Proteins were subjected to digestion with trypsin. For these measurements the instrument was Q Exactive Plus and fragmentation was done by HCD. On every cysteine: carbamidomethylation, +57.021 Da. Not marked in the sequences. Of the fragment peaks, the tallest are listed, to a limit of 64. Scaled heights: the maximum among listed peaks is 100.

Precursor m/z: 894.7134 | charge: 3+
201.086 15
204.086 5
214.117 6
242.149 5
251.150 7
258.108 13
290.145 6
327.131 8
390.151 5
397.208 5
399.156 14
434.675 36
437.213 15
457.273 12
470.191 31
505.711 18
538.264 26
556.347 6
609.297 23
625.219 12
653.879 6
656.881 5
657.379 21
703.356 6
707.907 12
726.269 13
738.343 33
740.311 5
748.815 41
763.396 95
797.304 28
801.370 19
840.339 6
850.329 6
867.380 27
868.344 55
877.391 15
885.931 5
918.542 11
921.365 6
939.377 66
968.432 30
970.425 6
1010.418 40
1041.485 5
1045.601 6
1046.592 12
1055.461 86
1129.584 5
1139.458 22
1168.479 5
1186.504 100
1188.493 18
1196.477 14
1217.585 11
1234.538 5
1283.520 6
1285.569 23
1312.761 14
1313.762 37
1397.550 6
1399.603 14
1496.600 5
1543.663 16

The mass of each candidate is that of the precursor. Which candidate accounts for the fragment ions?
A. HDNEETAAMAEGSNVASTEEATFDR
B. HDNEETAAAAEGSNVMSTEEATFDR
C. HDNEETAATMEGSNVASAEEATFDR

B, namely HDNEETAAAAEGSNVMSTEEATFDR.

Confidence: 0.99
Ions assigned: int(AE) at 201.086; int(NV) at 214.117; int(AEG) at 258.108; y2 at 290.145; b7-18^2 at 390.151; b7^2 at 399.156; b8^2 at 434.675; y3 at 437.213; b9^2 at 470.191; b10^2 at 505.711; y4 at 538.264; y5 at 609.297; b5 at 625.219; b6 at 726.269; y6 at 738.343; b15^2 at 748.815; b7 at 797.304; b8-18 at 850.329; y7 at 867.380; b8 at 868.344; b9-18 at 921.365; b9 at 939.377; y8 at 968.432; y19-17^2 at 970.425; b10 at 1010.418; y9 at 1055.461; b11 at 1139.458; y10-18 at 1168.479; y10 at 1186.504; b23-17^2 at 1188.493; b12 at 1196.477; b13 at 1283.520; y11 at 1285.569; b14 at 1397.550; y12 at 1399.603; y14 at 1543.663